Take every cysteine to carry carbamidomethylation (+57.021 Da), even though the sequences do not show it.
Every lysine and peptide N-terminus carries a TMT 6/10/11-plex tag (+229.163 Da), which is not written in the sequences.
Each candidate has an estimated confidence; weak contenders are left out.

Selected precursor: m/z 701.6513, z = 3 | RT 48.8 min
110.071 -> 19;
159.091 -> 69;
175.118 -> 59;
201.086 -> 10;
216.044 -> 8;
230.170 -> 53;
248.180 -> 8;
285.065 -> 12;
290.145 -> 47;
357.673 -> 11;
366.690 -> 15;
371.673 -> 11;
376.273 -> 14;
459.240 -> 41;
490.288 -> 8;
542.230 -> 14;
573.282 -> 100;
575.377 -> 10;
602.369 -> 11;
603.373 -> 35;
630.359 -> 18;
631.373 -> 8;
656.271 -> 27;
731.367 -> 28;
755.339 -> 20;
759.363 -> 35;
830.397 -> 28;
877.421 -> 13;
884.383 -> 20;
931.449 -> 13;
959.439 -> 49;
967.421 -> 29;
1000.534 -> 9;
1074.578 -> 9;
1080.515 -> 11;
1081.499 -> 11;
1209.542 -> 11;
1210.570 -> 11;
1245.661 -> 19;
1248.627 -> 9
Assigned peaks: 175.118 [y1] | 290.145 [y2] | 542.230 [y4] | 656.271 [y5] | 755.339 [y6] | 884.383 [y7] | 459.240 [b3] | 573.282 [b4] | 759.363 [b5] | 830.397 [b6] | 959.439 [b7] | 967.421 [y8-CH4SO] | 1209.542 [y10-CH4SO] | 731.367 [a5] | 931.449 [a7] | 201.086 [int. AE] | 110.071 [imm. H] | 159.091 [imm. W] | 230.170 [cleaved tag]
ID: GGDNWAELM[Oxidation]EVNHDDR
Confidence in the match: almost certain
Protein match: Ankyrin repeat domain-containing protein 13A (Ankrd13a, Q80UP5)

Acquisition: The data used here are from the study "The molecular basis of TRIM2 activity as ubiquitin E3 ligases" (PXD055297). Organisms in this study: Homo sapiens and Mus musculus. The sample: method: TMT isobaric labelling, high pH reversed-phase fractionation, nanoLC-MS/MS DDA; fraction: fraction 7. The peptides come from proteins digested with trypsin. The experiment used HCD for fragmentation.